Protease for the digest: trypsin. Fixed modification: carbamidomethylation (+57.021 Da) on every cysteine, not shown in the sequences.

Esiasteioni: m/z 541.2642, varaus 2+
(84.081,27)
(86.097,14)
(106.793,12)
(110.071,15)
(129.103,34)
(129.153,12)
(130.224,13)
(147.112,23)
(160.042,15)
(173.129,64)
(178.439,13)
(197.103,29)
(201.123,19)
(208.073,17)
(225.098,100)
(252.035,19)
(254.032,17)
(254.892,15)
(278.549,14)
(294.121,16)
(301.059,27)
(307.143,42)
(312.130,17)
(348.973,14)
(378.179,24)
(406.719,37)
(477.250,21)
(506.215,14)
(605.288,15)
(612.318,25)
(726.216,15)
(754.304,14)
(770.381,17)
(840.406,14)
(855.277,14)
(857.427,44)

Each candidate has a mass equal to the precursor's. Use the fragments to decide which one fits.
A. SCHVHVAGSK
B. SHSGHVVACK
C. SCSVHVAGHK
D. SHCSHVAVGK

B: SHSGHVVACK. Counting the matched b and y ions gives 1 for A, 9 for B, 1 for C and 3 for D.

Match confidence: confident
Assigned peaks: immonium K-17 84.081, immonium H 110.071, y1-18 129.103, y1 147.112, a2 197.103, b2 225.098, b3-18 294.121, y2 307.143, b3 312.130, y3 378.179, y4 477.250, b5 506.215, b6 605.288, y8-17 840.406, y8 857.427